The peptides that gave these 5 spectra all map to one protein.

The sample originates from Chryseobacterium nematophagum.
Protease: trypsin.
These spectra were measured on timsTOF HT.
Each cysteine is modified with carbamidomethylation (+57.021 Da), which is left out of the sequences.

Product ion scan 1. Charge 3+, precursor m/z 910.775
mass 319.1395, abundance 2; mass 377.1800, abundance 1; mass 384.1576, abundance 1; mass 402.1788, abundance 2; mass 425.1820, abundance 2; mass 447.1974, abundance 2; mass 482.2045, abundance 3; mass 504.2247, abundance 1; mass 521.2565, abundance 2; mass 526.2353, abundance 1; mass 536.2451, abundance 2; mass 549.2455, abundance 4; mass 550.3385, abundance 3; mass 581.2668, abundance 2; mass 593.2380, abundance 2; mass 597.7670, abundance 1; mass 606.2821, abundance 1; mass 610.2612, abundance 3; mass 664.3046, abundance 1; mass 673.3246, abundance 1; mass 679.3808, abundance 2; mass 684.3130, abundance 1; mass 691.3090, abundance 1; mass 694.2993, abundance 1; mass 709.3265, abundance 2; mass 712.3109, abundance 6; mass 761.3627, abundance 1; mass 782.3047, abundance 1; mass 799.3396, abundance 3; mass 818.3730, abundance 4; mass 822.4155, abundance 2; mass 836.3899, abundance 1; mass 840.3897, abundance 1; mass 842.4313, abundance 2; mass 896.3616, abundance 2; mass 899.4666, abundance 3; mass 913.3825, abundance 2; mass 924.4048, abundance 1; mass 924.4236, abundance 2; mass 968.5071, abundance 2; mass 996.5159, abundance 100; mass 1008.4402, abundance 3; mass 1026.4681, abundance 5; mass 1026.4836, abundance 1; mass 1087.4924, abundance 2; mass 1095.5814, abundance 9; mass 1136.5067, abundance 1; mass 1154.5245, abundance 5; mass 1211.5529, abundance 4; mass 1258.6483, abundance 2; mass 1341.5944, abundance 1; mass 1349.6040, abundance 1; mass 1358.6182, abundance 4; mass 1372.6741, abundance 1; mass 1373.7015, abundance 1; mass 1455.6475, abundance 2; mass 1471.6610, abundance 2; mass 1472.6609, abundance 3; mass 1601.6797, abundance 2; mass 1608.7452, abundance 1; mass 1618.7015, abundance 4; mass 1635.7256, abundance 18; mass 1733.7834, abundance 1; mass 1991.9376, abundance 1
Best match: WTNFYSNIQGFNYVPGYEYVLR, 99%
Matched peaks:
  319.14 int GFN
  377.18 int NYV
  402.18 b3
  425.18 int NFY
  447.20 int QGFN
  482.20 int GFNY
  549.25 b4
  550.34 y4
  679.38 y5
  684.31 a5
  694.30 b5-H2O
  712.31 b5
  782.30 b6-NH3
  799.34 b6
  842.43 y6
  896.36 b7-NH3
  899.47 y7
  913.38 b7
  996.52 y8
  1026.47 b8
  1095.58 y9
  1136.51 b9-H2O
  1154.52 b9
  1211.55 b10
  1258.65 y10
  1341.59 b11-NH3
  1358.62 b11
  1372.67 y11
  1455.65 b12-NH3
  1472.66 b12
  1618.70 b13-NH3
  1635.73 b13

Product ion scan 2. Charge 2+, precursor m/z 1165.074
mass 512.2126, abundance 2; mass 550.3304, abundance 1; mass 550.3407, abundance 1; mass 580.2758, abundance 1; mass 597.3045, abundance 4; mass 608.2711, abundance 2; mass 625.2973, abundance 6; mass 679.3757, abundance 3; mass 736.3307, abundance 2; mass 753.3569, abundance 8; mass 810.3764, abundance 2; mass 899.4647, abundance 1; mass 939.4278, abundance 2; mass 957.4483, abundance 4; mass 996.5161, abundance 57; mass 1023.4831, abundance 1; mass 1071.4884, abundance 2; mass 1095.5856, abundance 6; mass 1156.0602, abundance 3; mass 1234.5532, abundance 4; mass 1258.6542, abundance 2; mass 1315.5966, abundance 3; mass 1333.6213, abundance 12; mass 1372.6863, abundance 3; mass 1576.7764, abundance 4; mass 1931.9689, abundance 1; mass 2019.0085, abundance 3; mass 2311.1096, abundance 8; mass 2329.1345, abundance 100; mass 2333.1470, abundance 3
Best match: FYSNIQGFNYVPGYEYVLR, 99%
Matched peaks:
  512.21 b4
  550.33 y4
  597.30 a5
  608.27 b5-NH3
  625.30 b5
  679.38 y5
  736.33 b6-NH3
  753.36 b6
  810.38 b7
  899.46 y7
  939.43 b8-H2O
  957.45 b8
  996.52 y8
  1071.49 b9
  1095.59 y9
  1156.06 precursor-H2O^2
  1234.55 b10
  1258.65 y10
  1315.60 b11-H2O
  1333.62 b11
  1372.69 y11
  1576.78 y13
  1931.97 y16
  2019.01 y17
  2329.13 precursor

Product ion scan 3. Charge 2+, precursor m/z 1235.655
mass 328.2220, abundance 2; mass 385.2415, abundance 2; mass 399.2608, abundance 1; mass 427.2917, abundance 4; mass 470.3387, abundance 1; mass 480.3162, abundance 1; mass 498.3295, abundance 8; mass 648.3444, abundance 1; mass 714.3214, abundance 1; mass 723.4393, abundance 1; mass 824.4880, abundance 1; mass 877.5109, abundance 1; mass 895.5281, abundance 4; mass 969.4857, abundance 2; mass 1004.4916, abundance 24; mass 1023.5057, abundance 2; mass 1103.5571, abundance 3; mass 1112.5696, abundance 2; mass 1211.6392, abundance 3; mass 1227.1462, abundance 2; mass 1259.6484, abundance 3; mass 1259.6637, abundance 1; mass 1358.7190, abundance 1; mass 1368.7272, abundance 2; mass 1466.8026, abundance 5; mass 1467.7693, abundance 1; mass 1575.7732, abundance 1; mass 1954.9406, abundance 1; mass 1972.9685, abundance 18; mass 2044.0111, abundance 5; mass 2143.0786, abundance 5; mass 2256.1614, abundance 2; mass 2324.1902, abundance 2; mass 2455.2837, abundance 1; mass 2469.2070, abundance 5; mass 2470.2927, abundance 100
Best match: TLIVAPQTAGCVGVVPMQCLQ[Deamidated]VK, 85%; TLIVAPQTAGCVGVVPMQ[Deamidated]CLQVK, 10%
The peaks do not settle the modification site.
Matched peaks (top candidate):
  328.22 b3
  427.29 b4
  480.32 b5-H2O
  498.33 b5
  648.34 y5
  723.44 b7
  824.49 b8
  877.51 b9-H2O
  895.53 b9
  1004.49 y8
  1103.56 y9
  1112.57 b11
  1211.64 b12
  1227.15 precursor-NH3^2
  1259.65 y11
  1358.72 y12
  1466.80 b15
  1575.77 y14
  1954.94 y18-H2O
  1972.97 y18
  2044.01 y19
  2143.08 y20
  2256.16 y21
  2324.19 b22
  2470.29 precursor

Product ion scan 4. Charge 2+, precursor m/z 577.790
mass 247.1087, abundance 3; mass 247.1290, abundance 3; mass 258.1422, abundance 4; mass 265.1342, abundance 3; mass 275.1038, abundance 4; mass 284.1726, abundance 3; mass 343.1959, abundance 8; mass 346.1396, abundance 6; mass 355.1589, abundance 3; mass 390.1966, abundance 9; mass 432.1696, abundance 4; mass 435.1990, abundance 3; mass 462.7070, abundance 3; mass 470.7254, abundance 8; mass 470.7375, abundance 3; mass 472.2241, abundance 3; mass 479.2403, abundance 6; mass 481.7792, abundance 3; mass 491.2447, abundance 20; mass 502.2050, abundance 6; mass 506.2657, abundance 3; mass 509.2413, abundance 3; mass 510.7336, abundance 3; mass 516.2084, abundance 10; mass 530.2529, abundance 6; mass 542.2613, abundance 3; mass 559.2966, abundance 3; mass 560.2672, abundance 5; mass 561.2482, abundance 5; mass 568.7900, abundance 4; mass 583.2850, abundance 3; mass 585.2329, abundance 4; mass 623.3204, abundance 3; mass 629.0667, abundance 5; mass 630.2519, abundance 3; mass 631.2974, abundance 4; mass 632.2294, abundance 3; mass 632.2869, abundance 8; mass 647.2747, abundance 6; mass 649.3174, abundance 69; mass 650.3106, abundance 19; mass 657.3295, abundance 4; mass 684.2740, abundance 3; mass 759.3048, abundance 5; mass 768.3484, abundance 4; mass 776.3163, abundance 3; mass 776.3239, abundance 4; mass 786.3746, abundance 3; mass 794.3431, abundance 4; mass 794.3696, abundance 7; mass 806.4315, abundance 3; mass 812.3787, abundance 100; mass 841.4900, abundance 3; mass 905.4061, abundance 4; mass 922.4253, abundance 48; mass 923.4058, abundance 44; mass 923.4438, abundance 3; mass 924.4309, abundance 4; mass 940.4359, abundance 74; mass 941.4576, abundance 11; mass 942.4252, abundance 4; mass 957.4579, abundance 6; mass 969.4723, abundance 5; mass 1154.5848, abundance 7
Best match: TLQYASTNEK, 99%
Matched peaks:
  258.14 y2-H2O
  343.20 b3
  390.20 y3
  432.17 int STNE
  470.73 y8^2
  491.24 y4
  506.27 b4
  559.30 b5-H2O
  560.27 b5-NH3
  561.25 y5-NH3
  568.79 precursor-H2O^2
  631.30 y6-H2O
  632.29 y6-NH3
  649.32 y6
  794.37 y7-H2O
  812.38 y7
  922.43 y8-H2O
  923.41 y8-NH3
  940.44 y8

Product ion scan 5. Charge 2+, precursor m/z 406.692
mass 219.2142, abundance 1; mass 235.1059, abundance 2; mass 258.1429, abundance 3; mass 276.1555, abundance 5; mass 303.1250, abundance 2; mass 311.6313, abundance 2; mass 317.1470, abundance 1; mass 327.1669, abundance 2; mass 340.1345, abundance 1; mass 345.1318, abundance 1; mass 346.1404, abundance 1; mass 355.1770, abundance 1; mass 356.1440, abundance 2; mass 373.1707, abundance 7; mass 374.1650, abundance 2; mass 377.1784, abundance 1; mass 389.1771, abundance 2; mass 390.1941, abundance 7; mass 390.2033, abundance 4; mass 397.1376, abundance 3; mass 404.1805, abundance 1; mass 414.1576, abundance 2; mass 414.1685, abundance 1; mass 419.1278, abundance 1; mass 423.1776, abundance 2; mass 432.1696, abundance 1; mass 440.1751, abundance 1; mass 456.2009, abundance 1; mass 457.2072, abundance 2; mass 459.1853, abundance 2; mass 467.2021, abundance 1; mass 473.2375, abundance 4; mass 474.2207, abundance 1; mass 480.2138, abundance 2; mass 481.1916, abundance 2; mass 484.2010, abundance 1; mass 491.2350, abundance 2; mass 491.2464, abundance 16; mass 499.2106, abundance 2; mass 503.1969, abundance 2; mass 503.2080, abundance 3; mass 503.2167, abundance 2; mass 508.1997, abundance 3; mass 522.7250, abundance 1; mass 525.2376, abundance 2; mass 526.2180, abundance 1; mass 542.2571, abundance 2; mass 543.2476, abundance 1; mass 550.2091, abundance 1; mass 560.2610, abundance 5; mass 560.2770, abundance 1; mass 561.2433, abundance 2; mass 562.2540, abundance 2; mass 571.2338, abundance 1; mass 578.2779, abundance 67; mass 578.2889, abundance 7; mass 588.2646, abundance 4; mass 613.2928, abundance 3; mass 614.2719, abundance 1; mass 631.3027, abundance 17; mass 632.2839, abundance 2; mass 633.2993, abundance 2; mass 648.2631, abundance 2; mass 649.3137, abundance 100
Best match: YASTNEK, 99%
Matched peaks:
  235.11 b2
  258.14 y2-H2O
  276.16 y2
  373.17 y3-NH3
  374.17 int ASTN
  390.19 y3
  432.17 int STNE
  473.24 y4-H2O
  474.22 y4-NH3
  491.25 y4
  560.26 y5-H2O
  561.24 y5-NH3
  578.28 y5
  631.30 y6-H2O
  632.28 y6-NH3
  648.26 b6-H2O
  649.31 y6

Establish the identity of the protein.
DUF4377 domain-containing protein (D1632_09285, A0A3M7LDV6).

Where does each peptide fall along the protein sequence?
TLQYASTNEK (31-40), YASTNEK (34-40), TLIVAPQTAGCVGVVPMQCLQVK (41-63), WTNFYSNIQGFNYVPGYEYVLR (70-91), FYSNIQGFNYVPGYEYVLR (73-91).

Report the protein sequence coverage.
Coverage = 55/120 residues = 46%.